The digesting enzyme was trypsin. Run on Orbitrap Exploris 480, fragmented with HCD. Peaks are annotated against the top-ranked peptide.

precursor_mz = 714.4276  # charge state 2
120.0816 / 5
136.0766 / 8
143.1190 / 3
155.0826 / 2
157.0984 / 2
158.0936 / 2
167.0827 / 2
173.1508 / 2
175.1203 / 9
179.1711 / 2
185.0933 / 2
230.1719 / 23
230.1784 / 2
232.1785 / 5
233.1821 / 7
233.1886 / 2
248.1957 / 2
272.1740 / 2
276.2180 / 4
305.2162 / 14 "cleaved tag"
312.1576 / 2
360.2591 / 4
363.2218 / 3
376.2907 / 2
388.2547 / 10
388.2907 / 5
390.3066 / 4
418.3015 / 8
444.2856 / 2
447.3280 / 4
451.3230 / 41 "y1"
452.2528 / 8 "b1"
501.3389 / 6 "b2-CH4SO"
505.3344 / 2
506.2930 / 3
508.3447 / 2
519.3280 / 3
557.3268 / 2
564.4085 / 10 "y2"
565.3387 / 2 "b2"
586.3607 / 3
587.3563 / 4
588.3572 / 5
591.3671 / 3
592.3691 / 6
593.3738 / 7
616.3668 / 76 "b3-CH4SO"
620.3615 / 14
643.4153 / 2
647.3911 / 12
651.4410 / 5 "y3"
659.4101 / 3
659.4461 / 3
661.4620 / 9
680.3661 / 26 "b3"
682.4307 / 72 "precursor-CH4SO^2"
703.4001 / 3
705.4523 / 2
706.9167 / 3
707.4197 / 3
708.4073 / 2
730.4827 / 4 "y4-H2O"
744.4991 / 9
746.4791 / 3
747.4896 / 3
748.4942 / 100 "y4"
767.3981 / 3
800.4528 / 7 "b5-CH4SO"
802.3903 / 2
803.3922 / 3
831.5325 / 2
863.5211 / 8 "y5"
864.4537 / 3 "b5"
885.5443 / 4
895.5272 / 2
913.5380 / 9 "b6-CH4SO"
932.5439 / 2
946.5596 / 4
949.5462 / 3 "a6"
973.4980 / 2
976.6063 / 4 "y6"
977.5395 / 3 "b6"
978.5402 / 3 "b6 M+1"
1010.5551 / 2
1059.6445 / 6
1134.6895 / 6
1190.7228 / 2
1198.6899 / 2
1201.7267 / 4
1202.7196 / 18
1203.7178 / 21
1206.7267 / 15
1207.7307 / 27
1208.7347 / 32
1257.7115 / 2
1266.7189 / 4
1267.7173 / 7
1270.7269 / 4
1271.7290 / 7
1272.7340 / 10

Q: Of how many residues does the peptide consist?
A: It contains 7 residues.

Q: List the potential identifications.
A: [TMTpro]-M[Oxidation]LDPSIK[TMTpro]
Assignment confidence: very strong, 98%

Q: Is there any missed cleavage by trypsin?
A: It has none.